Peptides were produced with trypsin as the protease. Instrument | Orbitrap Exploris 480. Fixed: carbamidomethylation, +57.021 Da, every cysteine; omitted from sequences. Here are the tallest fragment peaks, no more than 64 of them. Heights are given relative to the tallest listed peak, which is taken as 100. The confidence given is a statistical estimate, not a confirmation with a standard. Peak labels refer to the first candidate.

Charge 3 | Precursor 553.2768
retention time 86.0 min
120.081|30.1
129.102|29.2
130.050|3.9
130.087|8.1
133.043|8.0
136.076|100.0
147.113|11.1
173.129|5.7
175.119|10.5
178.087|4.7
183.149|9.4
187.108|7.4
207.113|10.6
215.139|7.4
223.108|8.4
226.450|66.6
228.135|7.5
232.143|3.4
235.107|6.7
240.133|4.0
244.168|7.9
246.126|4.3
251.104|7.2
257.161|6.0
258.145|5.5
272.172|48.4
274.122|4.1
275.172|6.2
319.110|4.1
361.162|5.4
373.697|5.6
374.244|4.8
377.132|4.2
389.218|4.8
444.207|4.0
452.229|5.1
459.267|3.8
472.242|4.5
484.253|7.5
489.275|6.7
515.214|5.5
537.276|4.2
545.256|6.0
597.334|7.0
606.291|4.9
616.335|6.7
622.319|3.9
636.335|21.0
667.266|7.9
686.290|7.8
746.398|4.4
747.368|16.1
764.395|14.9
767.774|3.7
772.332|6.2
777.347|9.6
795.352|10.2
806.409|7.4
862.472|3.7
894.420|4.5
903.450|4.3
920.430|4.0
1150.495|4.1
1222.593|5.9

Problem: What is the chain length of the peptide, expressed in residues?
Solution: Number of residues: 14.

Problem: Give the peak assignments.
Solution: 120.081 is imm. F; 129.102 is y1-H2O+; 130.087 is y1-NH3+; 136.076 is imm. Y; 147.113 is y1+; 223.108 is a2+; 228.135 is int. VQ; 251.104 is b2+; 257.161 is y2-H2O+; 258.145 is y2-NH3+; 275.172 is y2+; 373.697 is y6-H2O++; 374.244 is y3+; 444.207 is int. GKEE; 472.242 is y4-NH3+; 636.335 is y5+; 747.368 is y6-NH3+; 764.395 is y6+; 777.347 is b7-H2O+; 795.352 is b7+; 894.420 is b8+; 1222.593 is y10+

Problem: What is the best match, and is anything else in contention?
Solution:
#1 YSGKEETVQFDVQK (confidence 90%)

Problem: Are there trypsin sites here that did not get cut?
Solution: The number of missed sites is 1: after K4.

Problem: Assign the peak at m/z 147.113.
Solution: m/z 147.113, ion y1+, the last residue (K), charge 1+.

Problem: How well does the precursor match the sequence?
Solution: Error +5.5 ppm vs. calculated m/z 553.2738.